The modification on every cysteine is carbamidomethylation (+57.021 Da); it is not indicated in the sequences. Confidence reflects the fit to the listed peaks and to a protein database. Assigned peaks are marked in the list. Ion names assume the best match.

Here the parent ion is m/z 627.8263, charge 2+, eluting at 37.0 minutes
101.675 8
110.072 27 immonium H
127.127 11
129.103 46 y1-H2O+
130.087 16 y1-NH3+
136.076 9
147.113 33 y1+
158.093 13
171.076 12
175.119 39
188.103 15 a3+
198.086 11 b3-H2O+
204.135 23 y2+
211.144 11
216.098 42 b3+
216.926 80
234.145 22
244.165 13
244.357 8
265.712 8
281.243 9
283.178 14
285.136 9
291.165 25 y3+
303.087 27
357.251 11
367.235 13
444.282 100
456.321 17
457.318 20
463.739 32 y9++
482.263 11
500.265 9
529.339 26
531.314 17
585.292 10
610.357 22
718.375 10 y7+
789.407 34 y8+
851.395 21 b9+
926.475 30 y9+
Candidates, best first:
1. GGTLHADAQLSGK 99%
PTMs: none
Elemental formula: C52H87N17O19
Matched intensity: 40%
Protein match: Calcium-dependent secretion activator 2 (CADPS2, Q86UW7)
Location: 608-620
Observed mass: 1253.638 Da

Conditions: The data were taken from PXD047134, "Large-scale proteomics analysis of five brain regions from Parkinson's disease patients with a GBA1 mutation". Sample: Homo sapiens. Experimental condition: material: brain tissue; clinical group: idiopathic Parkinson's disease. The sample was digested using trypsin. Spectra were recorded on Q Exactive HF using HCD fragmentation.